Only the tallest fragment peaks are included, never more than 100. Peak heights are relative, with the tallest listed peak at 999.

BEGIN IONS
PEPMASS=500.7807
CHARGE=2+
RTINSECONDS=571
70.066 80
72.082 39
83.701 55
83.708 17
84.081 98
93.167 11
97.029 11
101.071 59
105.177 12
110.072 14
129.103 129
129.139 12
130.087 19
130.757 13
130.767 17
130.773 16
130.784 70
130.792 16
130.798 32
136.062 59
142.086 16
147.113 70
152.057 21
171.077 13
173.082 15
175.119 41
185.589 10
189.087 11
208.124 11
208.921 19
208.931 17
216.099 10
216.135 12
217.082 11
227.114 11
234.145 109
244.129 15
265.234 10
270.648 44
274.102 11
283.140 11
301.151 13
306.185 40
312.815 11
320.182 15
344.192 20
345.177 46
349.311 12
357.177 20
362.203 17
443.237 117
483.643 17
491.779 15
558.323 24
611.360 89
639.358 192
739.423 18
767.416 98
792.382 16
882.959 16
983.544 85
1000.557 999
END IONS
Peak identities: 147.11 y1 +K, 234.15 y2 +S, 362.20 y3 +Q, 558.32 y5 +PV, 443.24 b4, 270.65 b5^2 +P, 639.36 b6 +V, 320.18 b6^2, 767.42 b7 +Q, 129.10 y1-18, 130.09 y1-17, 216.14 y2-18, 344.19 y3-18, 345.18 y3-17, 227.11 b2-17, 611.36 a6, 739.42 a7, 491.78 precursor-18^2, 1000.56 precursor, 70.07 P immonium, 72.08 V immonium, 84.08 K-17 immonium, 101.07 Q immonium
Peptide candidates:
1. SRAQPVQSK	secure
Modified residues: none
Molecular formula: C41H73N15O14
Calculated monoisotopic mass: 999.5461 Da
Precursor mass error: +0.7 ppm
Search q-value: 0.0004
Protein: PDZ and LIM domain protein 7 (PDLIM7, Q9NR12)
Location: 82-90

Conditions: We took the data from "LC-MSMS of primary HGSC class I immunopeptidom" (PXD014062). Taxon: Homo sapiens. Tumor homogenized in CHAPS lysis buffer; MHC class I peptides immunoprecipitated with W6/32 antibody beads, dried; nano-LC C18 56-min gradient on Q Exactive HF, data-dependent top-20 MS/MS. The sample: material: ovarian tumor tissue; clinical group: high-grade serous ovarian carcinoma; extract: MHC class I immunoprecipitated peptides (W6/32). The peptides were analyzed without enzymatic digestion. The spectra were recorded on Q Exactive HF.